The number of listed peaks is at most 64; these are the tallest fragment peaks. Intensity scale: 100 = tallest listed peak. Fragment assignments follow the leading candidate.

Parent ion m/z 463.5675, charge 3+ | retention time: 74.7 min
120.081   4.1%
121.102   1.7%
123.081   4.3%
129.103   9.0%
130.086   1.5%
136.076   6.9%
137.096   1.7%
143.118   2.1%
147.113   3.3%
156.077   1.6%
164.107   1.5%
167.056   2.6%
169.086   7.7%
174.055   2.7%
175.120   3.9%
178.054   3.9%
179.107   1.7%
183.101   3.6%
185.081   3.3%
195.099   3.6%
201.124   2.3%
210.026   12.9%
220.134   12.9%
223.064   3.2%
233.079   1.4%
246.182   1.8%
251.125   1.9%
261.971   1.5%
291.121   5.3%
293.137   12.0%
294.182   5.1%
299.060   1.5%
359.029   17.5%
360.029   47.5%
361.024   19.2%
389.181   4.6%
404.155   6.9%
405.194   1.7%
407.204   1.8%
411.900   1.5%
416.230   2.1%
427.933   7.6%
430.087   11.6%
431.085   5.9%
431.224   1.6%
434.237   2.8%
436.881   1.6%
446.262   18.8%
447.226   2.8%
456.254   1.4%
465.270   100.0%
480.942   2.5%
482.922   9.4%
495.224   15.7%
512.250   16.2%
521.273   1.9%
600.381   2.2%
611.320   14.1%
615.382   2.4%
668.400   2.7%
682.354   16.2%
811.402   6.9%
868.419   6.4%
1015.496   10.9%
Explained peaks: 120.081 is F immonium; 129.103 is y(1)-H2O; 130.086 is y(1)-NH3; 147.113 is y(1); 294.182 is y(2); 389.181 is int. AVW[Dioxidation]; 495.224 is y(3)-NH3; 512.250 is y(3); 521.273 is b(5); 611.320 is y(4); 682.354 is y(5); 811.402 is y(6); 868.419 is y(7); 1015.496 is y(8)
Best candidate: SGTKFGEAVW[Dioxidation]FK
Posterior probability: 90%
Other contenders: none found
Calculated monoisotopic mass: 1387.6772 Da
Precursor mass error: +2.5 ppm
Share of listed intensity explained: 23%
Bond coverage: 8 of 11
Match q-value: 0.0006
Neutral mass: 1387.681 Da
Residues the ladder does not order: S1-K4

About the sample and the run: Organism of origin: Chlamydomonas reinhardtii. Sample conditions: material: isolated lipid droplets; treatment: nitrogen starvation; genotype: abhd1-1 knockout. The digest was prepared with trypsin. Instrument | Q Exactive HF.